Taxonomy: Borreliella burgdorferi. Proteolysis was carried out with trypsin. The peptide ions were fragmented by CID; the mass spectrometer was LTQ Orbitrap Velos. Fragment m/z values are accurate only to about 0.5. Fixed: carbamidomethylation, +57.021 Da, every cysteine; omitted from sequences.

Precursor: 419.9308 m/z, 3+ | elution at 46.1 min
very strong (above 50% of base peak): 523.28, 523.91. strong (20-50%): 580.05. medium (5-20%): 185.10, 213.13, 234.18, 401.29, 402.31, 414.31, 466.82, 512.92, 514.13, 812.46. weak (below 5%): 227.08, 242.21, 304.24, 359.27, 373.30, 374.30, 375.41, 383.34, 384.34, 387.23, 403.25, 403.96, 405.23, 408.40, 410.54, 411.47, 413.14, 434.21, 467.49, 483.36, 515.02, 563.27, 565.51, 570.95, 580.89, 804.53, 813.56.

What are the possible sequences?
VLIKIKEAESK (prob. 99%)

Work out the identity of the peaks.
523.28: y9++ | 580.05: y10++ | 185.10: a2 | 213.13: b2 | 512.92: b9++ | 414.31: parent-H2O+++ | 234.18: y2 | 466.82: y8++ | 563.27: y5 | 804.53: y7 | 434.21: y4

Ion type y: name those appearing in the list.
y2, y4, y5, y7, y8, y9 and y10.

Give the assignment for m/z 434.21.
The peak at m/z 434.21 is the ion y4, which here means the last 4 residues (AESK), charge 1+.